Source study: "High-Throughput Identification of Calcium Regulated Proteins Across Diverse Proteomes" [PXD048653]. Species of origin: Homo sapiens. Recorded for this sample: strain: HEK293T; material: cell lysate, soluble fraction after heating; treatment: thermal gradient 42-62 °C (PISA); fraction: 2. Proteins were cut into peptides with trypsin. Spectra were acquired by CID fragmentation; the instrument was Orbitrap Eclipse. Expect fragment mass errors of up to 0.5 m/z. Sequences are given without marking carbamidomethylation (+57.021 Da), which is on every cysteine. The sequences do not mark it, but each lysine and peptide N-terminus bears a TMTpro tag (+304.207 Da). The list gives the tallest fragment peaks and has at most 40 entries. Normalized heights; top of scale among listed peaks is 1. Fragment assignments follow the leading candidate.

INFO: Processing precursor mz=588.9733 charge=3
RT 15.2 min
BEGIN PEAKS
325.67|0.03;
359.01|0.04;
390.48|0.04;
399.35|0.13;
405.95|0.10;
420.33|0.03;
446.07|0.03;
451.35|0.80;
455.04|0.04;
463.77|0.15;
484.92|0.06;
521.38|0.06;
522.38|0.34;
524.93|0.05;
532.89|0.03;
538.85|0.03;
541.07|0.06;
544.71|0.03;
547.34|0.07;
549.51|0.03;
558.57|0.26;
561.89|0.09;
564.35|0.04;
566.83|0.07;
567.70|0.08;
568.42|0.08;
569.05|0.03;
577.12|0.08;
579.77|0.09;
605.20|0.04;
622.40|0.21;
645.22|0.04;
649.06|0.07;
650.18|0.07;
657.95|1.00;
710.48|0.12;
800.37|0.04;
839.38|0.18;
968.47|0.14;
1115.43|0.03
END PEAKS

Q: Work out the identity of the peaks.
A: 451.35 is y1 +K, 522.38 is y2 +A, 399.35 is y4^2 +M[+15.9949]Q, 463.77 is y5^2 +E, 547.34 is b2 +QN, 710.48 is b3 +Y, 839.38 is b4 +E, 420.33 is b4^2, 968.47 is b5 +E, 484.92 is b5^2, 1115.43 is b6 +M[+15.9949], 558.57 is b6^2, 622.40 is b7^2 +Q, 657.95 is b8^2 +A

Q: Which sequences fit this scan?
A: QNYEEM[+15.9949]QAK (0.99)

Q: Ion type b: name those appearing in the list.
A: b2, b3, b4, b5, b6, b7 and b8.